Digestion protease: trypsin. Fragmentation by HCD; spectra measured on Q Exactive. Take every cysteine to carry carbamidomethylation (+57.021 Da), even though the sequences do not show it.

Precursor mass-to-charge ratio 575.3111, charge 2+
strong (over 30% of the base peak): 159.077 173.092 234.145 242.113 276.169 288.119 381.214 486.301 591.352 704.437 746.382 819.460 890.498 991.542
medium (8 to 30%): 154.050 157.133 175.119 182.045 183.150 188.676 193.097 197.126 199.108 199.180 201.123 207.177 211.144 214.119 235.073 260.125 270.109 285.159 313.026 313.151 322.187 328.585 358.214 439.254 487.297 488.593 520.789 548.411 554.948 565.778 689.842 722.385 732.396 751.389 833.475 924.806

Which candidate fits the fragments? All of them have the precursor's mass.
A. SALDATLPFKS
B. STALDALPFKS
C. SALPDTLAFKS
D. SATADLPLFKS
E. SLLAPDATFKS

Selected: D, SATADLPLFKS.

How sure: 0.99
Ions assigned: 234.145 y2; 381.214 y3; 591.352 y5; 704.437 y6; 819.460 y7; 890.498 y8; 991.542 y9; 159.077 b2; 260.125 b3; 242.113 b3-H2O; 313.151 b4-H2O; 173.092 AT internal; 183.150 LP-CO internal; 211.144 LP internal; 270.109 TAD-H2O internal; 276.169 FK internal; 288.119 TAD internal; 358.214 PLF internal; 439.254 DLPL internal